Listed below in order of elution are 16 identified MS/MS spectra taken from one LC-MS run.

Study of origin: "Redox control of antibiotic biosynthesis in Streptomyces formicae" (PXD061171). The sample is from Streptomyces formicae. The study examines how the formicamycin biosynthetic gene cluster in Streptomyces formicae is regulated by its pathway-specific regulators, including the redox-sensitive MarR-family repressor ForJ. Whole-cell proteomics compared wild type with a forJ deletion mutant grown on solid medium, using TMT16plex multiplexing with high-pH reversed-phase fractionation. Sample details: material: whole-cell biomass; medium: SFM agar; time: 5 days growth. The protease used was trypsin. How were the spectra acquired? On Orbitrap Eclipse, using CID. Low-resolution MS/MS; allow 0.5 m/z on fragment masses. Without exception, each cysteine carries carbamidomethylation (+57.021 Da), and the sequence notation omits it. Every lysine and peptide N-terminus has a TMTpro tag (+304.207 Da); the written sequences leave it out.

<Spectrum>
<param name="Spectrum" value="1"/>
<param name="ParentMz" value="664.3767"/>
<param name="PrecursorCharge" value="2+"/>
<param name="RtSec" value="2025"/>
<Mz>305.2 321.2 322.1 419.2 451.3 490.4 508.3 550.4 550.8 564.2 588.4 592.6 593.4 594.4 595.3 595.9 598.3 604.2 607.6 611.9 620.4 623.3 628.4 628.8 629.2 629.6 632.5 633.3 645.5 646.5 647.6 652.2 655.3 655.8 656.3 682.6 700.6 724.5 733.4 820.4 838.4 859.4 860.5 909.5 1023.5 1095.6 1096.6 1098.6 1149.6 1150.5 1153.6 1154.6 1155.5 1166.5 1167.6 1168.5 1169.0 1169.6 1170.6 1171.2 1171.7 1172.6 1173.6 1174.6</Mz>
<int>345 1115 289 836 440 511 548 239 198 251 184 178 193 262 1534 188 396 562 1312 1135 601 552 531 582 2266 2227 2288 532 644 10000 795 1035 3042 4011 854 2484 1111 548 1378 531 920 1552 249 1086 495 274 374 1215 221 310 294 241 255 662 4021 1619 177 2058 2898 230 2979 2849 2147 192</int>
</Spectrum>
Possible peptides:
#1 NANESGK, 99%
Matched intensity: 17%
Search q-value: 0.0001
Precursor neutral mass: 1326.739 Da
Fragment ions: prec-H2O++ (655.3), b6-H2O (859.4), y3 (595.3), b4 (733.4), y6 (909.5), y5 (838.4), b1 (419.2), b3 (604.2), y2 (508.3), y4 (724.5), y1 (451.3)

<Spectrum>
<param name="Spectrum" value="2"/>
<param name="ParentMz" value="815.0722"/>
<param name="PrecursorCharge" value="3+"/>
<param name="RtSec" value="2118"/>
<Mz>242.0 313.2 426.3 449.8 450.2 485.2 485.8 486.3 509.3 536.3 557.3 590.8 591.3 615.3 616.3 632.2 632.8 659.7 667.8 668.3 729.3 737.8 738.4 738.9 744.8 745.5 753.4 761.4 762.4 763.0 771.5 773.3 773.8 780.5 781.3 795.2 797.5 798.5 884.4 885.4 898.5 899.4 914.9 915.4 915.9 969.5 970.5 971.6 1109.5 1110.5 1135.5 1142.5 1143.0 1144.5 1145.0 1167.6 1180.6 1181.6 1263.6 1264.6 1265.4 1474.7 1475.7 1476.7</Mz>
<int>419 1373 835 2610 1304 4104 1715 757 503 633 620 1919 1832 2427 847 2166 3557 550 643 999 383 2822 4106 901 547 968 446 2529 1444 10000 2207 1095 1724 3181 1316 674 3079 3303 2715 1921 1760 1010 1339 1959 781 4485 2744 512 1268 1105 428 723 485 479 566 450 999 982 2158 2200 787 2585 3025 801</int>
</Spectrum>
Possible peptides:
#1 GSSPQHAPNPGPGAPGDSGPGAAR, 90%
Matched intensity: 50%
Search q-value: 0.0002
Precursor neutral mass: 2442.195 Da
Fragment ions: b7 (969.5), b7++ (485.2), b14++ (780.5), y17++ (737.8), b7 iso1 (970.5), y10 (884.4), b6++ (449.8), y17 (1474.7), b5 (761.4), y7 (615.3), b14-H2O++ (771.5), y15++ (632.2), y15 (1263.6), b17++ (915.4), y10 iso1 (885.4), b9++ (590.8), b6 (898.5), y18++ (773.8), b5 iso1 (762.4), y13 (1109.5), y13 iso1 (1110.5), b6 iso1 (899.4), b11++ (668.3), b9 (1180.6), y7 iso1 (616.3), b3 (536.3), b13++ (744.8)

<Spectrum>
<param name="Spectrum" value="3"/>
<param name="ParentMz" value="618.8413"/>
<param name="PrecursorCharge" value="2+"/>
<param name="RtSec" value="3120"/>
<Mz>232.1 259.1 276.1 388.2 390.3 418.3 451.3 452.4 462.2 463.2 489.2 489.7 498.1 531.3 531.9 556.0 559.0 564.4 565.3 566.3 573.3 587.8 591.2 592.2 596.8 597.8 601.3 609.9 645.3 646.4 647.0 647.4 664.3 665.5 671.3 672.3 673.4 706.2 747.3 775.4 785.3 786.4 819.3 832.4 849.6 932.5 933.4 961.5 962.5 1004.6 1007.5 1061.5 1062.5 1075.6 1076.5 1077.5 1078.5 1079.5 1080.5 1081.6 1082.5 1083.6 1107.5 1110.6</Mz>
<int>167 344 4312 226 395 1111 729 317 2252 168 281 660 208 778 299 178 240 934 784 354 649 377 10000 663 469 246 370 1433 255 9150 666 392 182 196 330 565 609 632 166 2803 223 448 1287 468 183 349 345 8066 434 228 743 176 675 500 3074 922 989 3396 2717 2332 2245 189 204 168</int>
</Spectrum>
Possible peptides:
#1 LIDEGETR, 99%
Matched intensity: 61%
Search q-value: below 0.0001
Precursor neutral mass: 1235.668 Da
Fragment ions: y5 (591.2), b3 (646.4), b6 (961.5), y2 (276.1), b4 (775.4), y4 (462.2), prec-H2O++ (609.9), y7 (819.3), b1 (418.3), b2 (531.3), b7 (1062.5), y5 iso1 (592.2), y5-H2O (573.3), y6 (706.2), b5 (832.4), b6 iso1 (962.5), a1 (390.3), y2-NH3 (259.1), y3-NH3 (388.2), y4 iso1 (463.2)

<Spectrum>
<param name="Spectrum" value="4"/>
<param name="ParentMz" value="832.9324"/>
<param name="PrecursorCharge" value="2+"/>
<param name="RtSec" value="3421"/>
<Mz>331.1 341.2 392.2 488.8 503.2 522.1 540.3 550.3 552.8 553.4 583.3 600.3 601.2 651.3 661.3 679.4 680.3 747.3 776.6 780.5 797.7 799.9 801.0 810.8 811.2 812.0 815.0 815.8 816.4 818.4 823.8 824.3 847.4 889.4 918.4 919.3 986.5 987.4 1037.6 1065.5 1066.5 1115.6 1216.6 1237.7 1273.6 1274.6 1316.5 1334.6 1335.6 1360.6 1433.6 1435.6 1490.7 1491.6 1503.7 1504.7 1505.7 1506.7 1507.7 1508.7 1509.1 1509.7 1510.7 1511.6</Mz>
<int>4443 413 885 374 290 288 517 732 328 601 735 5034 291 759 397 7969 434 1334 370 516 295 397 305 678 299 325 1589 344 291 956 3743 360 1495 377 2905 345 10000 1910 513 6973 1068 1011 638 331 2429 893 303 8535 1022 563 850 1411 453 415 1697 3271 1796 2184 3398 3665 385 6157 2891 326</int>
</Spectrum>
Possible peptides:
#1 SGTEPAAFPGDVGR, 99%
Matched intensity: 66%
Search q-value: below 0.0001
Precursor neutral mass: 1663.850 Da
Fragment ions: y10 (986.5), b11 (1334.6), b4 (679.4), b8 (1065.5), y6 (600.3), y3 (331.1), prec-H2O++ (823.8), b7 (918.4), y13 (1273.6), y10 iso1 (987.4), b6 (847.4), y7 (747.3), b8 iso1 (1066.5), b11 iso1 (1335.6), y11 (1115.6), y8 (818.4), y13 iso1 (1274.6), b1 (392.2), b12 (1433.6), a4 (651.3), y6-NH3 (583.3), b3 (550.3), y12 (1216.6), a8 (1037.6), b13 (1490.7), b4 iso1 (680.3), b13 iso1 (1491.6), b4-H2O (661.3), y9 (889.4), b7 iso1 (919.3), y6 iso1 (601.2), y5 (503.2)

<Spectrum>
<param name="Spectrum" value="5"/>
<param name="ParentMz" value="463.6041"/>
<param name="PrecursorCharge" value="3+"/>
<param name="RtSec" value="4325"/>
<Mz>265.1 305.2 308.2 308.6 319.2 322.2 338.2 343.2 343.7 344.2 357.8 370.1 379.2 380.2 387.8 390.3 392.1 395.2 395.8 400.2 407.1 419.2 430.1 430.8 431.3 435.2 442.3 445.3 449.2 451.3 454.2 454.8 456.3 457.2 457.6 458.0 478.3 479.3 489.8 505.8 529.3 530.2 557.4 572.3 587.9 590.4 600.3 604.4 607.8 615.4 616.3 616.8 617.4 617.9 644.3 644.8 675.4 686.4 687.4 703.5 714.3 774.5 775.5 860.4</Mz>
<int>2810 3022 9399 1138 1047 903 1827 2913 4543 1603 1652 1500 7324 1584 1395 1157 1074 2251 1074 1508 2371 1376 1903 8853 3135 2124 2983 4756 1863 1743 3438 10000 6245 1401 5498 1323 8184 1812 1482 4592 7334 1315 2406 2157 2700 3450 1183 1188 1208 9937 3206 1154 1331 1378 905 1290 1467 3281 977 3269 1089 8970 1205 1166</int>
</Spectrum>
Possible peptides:
#1 WLANAPLGSR, 90%
Matched intensity: 18%
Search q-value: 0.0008
Precursor neutral mass: 1387.790 Da
Fragment ions: b5++ (430.8), y5 (529.3), prec-H2O+++ (457.6), y7++ (357.8), b3 (675.4), y5 iso1 (530.2), b9++ (607.8), b2 (604.4), y6 (600.3), b5 (860.4), y7 (714.3), y3 (319.2)

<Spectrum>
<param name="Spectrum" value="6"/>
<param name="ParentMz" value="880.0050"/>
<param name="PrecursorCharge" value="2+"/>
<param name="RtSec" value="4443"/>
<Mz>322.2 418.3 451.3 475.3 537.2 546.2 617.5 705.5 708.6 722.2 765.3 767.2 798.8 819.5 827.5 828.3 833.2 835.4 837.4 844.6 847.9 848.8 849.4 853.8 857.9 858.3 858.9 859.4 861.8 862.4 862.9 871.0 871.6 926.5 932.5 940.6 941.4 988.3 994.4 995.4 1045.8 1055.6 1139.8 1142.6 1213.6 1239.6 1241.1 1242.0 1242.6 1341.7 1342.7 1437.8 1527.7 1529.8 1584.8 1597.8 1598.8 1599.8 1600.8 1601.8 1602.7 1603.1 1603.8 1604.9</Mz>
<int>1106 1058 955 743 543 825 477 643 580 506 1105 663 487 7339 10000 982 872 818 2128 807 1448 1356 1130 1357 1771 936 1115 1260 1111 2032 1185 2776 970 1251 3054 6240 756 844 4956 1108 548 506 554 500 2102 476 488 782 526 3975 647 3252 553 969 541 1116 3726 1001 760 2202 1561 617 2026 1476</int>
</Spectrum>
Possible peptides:
#1 LGAGTDIPLGSAVAGR, 99%
Matched intensity: 42%
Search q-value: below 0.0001
Precursor neutral mass: 1757.995 Da
Fragment ions: y9 (827.5), b6 (819.5), y10 (940.6), y15 (1341.7), b7 (932.5), prec-H2O++ (871.0), y13 (1213.6), b1 (418.3), b3 (546.2), y10 iso1 (941.4), b2 (475.3), y15 iso1 (1342.7), b14 (1527.7), b15 (1584.8), y11 (1055.6), b9 (1142.6), y7 (617.5)

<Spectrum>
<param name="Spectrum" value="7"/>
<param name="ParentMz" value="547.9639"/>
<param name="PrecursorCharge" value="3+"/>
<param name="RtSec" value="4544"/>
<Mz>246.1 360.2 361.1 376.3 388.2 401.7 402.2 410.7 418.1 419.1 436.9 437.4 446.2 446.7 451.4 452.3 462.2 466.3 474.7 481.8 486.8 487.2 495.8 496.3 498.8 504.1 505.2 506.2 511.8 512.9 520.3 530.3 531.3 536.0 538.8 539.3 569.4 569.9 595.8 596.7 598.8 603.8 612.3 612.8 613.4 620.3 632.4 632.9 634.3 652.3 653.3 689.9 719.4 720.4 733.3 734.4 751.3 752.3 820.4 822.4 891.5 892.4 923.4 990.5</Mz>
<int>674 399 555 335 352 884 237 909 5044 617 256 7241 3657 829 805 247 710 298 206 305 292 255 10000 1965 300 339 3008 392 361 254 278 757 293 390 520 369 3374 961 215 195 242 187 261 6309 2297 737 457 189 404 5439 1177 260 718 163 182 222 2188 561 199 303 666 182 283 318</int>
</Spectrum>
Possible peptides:
#1 DTVVTAVFSGDAR, 99%
Matched intensity: 77%
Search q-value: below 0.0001
Precursor neutral mass: 1640.870 Da
Fragment ions: b7++ (495.8), b6-H2O++ (437.4), b9++ (612.8), y6 (652.3), y4 (418.1), b6++ (446.2), b8++ (569.4), y5 (505.2), y7 (751.3), y6 iso1 (653.3), b5++ (410.7), b3 (620.3), b4 (719.4), y9++ (462.2), y2 (246.1), b6 (891.5), y4 iso1 (419.1), y7 iso1 (752.3), y3 (361.1), y6-H2O (634.3), y5 iso1 (506.2), y10++ (511.8), y7++ (376.3), b7 (990.5), y8 (822.4), y9 (923.4), b5 (820.4), b6 iso1 (892.4), b4 iso1 (720.4)

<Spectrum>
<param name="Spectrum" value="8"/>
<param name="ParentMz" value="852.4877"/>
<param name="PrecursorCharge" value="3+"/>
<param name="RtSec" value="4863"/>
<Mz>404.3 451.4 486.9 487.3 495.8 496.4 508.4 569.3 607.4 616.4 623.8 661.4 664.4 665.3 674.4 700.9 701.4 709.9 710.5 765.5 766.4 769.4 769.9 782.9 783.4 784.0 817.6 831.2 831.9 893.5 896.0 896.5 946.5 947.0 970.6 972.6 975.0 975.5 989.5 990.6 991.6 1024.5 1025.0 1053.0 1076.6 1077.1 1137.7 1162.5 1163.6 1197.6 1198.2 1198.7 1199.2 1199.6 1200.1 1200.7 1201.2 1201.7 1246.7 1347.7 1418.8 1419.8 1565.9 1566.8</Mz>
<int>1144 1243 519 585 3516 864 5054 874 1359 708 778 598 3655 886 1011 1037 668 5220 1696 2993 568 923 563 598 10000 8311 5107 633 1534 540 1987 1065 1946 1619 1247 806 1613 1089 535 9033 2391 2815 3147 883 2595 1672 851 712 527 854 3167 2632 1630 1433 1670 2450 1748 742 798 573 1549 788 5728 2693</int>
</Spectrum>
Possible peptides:
#1 VPDRVEFVTAFPQTGVGK, 99%
Matched intensity: 64%
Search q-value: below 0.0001
Precursor neutral mass: 2554.441 Da
Fragment ions: b11++ (783.4), y7 (990.6), b11 (1565.9), b10++ (709.9), y2 (508.4), y4 (664.4), y7++ (495.8), b16++ (1025.0), y5 (765.5), b11 iso1 (1566.8), y17++ (1076.6), y7 iso1 (991.6), b13++ (896.0), b14++ (946.5), b15++ (975.0), b10 (1418.8), b12++ (831.9), y3 (607.4), y15++ (970.6), y1 (451.4), b1 (404.3), b10-H2O++ (700.9), b9++ (674.4), y12-H2O++ (769.4), y4 iso1 (665.3), b17++ (1053.0), y8++ (569.3), y8 (1137.7), y7-H2O or a6 (972.6), b8 (1246.7), b10 iso1 (1419.8), b8++ (623.8), b3 (616.4), b9 (1347.7), y5 iso1 (766.4), y6 (893.5)

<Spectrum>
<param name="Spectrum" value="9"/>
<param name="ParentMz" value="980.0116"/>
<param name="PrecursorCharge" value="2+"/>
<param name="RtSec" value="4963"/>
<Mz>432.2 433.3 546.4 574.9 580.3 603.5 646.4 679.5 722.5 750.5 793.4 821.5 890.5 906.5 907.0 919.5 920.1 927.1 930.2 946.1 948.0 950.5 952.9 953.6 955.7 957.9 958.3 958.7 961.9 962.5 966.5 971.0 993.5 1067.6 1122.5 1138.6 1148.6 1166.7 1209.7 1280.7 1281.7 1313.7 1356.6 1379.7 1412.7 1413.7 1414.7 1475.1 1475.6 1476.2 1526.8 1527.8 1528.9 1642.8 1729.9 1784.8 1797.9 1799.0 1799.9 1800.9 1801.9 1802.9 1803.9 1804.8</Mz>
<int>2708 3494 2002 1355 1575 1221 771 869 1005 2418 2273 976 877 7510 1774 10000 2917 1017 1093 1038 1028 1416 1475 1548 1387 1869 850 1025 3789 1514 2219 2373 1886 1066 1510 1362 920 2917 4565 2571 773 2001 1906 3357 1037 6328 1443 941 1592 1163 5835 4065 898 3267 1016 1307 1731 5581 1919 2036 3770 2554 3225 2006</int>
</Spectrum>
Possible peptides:
#1 QLGFSETVFVDDAAR, 99%
Matched intensity: 39%
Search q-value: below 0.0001
Precursor neutral mass: 1958.009 Da
Fragment ions: y13 (1413.7), y14 (1526.8), y11 (1209.7), b1 (433.3), b12 (1642.8), b8 (1166.7), y4 (432.2), b4 (750.5), prec-H2O++ (971.0), y7 (793.4), b6 (966.5), b2 (546.4), b9 (1313.7), y12 (1356.6), y9 (993.5), y10 (1122.5), y13 iso1 (1414.7), a8 (1138.6), b3 (603.5), b7 (1067.6), b10 (1412.7), a4 (722.5), b8-H2O (1148.6), y6 (646.4)

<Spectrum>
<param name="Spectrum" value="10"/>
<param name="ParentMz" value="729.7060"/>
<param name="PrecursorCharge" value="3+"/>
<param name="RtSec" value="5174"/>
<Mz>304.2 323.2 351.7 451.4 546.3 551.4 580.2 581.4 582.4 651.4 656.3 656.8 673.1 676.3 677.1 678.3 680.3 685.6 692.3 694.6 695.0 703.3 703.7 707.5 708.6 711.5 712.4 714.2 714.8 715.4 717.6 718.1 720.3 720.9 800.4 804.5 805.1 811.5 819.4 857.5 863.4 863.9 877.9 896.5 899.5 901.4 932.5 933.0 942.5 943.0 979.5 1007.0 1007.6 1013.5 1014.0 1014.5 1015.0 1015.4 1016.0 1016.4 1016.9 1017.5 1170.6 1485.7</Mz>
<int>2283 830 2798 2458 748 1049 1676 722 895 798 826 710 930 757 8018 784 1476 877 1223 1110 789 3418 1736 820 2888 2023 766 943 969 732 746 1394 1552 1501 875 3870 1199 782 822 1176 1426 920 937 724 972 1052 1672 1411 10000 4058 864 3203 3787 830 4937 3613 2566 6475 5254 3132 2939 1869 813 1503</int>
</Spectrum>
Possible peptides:
#1 CDASYVTGLVDRLEER, 99%
Matched intensity: 36%
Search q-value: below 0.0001
Precursor neutral mass: 2186.096 Da
Fragment ions: b14++ (942.5), b10-H2O++ (677.1), y14++ (804.5), b15++ (1007.0), y5++ (351.7), b5++ (451.4), y2 (304.2), b2 (580.2), b4-H2O (720.3), b11 (1485.7), b5 (901.4), b7++ (551.4), b13++ (877.9), y6-NH3 (800.4), y10-NH3 (1170.6), b3 (651.4), y4 (546.3), b2 iso1 (581.4)

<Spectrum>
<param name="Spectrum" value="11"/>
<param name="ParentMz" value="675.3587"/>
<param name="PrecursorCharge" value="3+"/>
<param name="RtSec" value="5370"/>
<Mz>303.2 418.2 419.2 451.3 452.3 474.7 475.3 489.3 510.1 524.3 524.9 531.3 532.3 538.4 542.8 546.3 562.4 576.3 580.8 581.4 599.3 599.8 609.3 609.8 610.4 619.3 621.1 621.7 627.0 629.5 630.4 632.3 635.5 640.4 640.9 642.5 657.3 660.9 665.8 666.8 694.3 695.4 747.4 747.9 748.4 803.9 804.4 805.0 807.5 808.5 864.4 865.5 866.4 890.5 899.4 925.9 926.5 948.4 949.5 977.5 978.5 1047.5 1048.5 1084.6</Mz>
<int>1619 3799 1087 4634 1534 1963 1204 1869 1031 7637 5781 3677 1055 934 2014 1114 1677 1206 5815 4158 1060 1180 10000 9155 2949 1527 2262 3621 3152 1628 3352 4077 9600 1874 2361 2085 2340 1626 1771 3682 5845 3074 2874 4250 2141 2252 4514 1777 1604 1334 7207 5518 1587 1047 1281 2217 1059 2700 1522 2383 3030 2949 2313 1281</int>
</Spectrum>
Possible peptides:
#1 VAADDDGVLGLYLDGAR, 90%
Matched intensity: 41%
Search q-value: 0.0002
Precursor neutral mass: 2023.054 Da
Fragment ions: b10++ (609.3), b8++ (524.3), y8 (864.4), y6 (694.3), b9++ (580.8), b13++ (804.4), y4 (418.2), y5 (531.3), y6 iso1 (695.4), b8 (1047.5), b12++ (747.4), b7 (948.4), y9 (977.5), b8 iso1 (1048.5), y9++ (489.3), b11++ (665.8), y3 (303.2), y7 (807.5), b7 iso1 (949.5), b2 (475.3), b3 (546.3), y4 iso1 (419.2), y5 iso1 (532.3)

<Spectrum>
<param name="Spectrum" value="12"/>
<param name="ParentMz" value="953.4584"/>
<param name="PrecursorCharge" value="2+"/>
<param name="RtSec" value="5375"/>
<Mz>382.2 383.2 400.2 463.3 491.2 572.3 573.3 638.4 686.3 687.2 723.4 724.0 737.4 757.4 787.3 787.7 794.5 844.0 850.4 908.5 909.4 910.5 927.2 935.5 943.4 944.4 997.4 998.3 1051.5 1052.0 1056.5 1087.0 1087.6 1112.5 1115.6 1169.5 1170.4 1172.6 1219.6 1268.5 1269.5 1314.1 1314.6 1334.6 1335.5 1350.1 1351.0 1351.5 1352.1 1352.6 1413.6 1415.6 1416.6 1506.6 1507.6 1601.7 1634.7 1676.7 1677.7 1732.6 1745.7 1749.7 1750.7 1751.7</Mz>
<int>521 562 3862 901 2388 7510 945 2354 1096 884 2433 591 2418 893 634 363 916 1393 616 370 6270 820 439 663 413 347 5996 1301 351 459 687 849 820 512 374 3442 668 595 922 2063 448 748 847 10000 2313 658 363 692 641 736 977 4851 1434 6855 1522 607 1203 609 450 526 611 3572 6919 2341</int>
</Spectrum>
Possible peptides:
#1 WFVGDFYDGDQPR, 99%
Matched intensity: 68%
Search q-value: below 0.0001
Precursor neutral mass: 1904.902 Da
Fragment ions: b8 (1334.6), y5 (572.3), b10 (1506.6), b5 (909.4), y8 (997.4), y12 (1415.6), y3 (400.2), y10 (1169.5), b3 (737.4), b1 (491.2), b2 (638.4), b8 iso1 (1335.5), y11 (1268.5), b10 iso1 (1507.6), y12 iso1 (1416.6), y8 iso1 (998.3), b11 (1634.7), y5 iso1 (573.3), b7 (1219.6), b4 (794.5), a1 (463.3), b5 iso1 (910.5), b6 (1056.5), y10 iso1 (1170.4), y7 (850.4), y3-NH3 (383.2), y3-H2O (382.2), y9 (1112.5), y11 iso1 (1269.5)

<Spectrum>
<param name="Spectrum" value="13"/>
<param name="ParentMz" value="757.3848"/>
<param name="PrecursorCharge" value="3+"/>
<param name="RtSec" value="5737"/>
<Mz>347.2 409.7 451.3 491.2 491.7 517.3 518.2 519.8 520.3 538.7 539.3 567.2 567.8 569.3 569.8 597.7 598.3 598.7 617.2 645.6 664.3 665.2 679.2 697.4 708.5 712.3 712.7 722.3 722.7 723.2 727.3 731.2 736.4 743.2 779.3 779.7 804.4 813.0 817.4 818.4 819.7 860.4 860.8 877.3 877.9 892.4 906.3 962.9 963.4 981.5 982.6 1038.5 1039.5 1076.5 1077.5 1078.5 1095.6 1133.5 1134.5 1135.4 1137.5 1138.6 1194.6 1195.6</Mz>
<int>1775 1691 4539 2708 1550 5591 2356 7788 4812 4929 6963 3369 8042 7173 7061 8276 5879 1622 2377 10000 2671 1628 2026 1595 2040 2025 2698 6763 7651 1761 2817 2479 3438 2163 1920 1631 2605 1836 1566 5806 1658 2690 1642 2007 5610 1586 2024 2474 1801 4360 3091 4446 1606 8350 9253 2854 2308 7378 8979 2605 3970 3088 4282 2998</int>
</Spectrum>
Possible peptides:
#1 EELAAYGVGPEWFGLGDR, 90%
Matched intensity: 41%
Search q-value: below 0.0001
Precursor neutral mass: 2269.133 Da
Fragment ions: y12++ (645.6), y9 (1076.5), b9++ (597.7), y10 (1133.5), b5 (818.4), b13++ (877.9), y5 (517.3), y9++ (538.7), b7 (1038.5), b6 (981.5), b9 (1194.6), b8 (1137.5), y10++ (567.2), b6 iso1 (982.6), b8 iso1 (1138.6), b9 iso1 (1195.6), y13++ (727.3), y6 (664.3), y11++ (617.2), y5 iso1 (518.2), b6-H2O (963.4), y3 (347.2), b7 iso1 (1039.5)

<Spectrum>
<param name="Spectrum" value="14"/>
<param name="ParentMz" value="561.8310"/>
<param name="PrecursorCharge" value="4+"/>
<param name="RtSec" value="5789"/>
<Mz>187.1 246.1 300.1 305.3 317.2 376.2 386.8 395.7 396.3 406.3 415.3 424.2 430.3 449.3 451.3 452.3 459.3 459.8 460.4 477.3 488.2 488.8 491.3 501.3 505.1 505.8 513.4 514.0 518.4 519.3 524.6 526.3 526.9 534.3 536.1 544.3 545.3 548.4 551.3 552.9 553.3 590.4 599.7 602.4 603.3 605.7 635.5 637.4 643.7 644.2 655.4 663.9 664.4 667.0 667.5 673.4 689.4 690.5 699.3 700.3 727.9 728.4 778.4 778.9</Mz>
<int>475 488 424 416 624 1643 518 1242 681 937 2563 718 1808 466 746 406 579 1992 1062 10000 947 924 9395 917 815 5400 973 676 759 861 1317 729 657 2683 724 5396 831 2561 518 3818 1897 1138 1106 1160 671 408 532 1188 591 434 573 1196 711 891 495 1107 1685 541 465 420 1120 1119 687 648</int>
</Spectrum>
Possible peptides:
#1 TALVTGAGQGIGAAVATALAAR, 99%
Matched intensity: 30%
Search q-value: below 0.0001
Precursor neutral mass: 2243.295 Da
Fragment ions: b2 (477.3), y4 (430.3), b4 (689.4), y15++ (663.9), b11++ (637.4), y6 (602.4), b3 (590.4), y17++ or b14-H2O++ (727.9), y7 (673.4), b1 (406.3), y5 (501.3), y18++ (778.4), y3 (317.2), b2-H2O (459.3), b4 iso1 (690.5), y14++ (635.5), y2 (246.1), a2 (449.3), y3-NH3 (300.1)

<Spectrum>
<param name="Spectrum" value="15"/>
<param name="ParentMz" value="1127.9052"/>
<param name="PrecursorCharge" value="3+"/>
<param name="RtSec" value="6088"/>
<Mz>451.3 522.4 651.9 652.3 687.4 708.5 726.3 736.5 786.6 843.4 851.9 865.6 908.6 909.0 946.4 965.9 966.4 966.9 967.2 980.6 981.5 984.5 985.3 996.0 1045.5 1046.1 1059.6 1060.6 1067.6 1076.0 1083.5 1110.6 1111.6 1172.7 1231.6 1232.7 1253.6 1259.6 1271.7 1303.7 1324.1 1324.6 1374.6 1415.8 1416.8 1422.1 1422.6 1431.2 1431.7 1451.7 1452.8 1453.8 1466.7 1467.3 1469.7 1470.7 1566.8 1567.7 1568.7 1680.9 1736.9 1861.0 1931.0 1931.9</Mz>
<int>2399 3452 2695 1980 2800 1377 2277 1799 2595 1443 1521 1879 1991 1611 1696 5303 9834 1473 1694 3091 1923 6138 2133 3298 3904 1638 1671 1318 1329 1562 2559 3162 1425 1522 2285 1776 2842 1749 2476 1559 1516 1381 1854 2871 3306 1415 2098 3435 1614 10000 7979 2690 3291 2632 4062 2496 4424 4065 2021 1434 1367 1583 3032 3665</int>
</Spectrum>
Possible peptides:
#1 HFLDELGDALGTELDPENMDETLAK, 99%
Matched intensity: 53%
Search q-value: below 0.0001
Precursor neutral mass: 3380.694 Da
Fragment ions: y10 (1451.7), b15++ (966.4), y10 iso1 (1452.8), y11 (1566.8), y11 iso1 (1567.7), b15 iso1 (1931.9), y2 (522.4), b23++ (1431.2), b24++ (1466.7), y6 (980.6), b15 (1931.0), b10 (1415.8), b9++ (651.9), y1 (451.3), b8 (1231.6), y10++ (726.3), b14++ (908.6), y6 iso1 (981.5), y5 (865.6), b22++ (1374.6), y4 (736.5), b8 iso1 (1232.7), b5 or y14-H2O++ (946.4), b6 (1059.6), y17++ (1076.0), b13++ (851.9), b21++ (1324.1), y7 (1111.6), b10++ (708.5), b6 iso1 (1060.6)

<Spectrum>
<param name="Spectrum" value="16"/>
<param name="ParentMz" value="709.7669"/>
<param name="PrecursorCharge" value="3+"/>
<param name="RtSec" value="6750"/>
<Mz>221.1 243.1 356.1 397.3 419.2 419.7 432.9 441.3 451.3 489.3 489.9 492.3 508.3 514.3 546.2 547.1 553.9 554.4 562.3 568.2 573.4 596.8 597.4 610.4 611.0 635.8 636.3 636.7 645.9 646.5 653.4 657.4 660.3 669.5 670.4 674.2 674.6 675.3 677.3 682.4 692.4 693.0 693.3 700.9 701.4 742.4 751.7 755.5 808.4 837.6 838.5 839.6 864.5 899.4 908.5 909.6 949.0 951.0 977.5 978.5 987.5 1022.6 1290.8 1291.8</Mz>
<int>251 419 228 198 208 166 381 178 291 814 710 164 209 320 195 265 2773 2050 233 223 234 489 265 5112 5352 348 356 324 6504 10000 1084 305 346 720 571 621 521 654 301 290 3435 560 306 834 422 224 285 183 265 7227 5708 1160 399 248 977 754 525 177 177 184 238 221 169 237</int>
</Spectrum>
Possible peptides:
#1 VYLALLELAPAPLGAVGR, 90%
Matched intensity: 39%
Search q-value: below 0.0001
Precursor neutral mass: 2126.279 Da
Fragment ions: y9 (837.6), b9++ (645.9), b8++ (610.4), b7++ (553.9), y6-H2O (554.4), y10 (908.5), b6++ (489.3), y7 (669.5), b5 (864.5), y9++ (419.2), b9 (1290.8)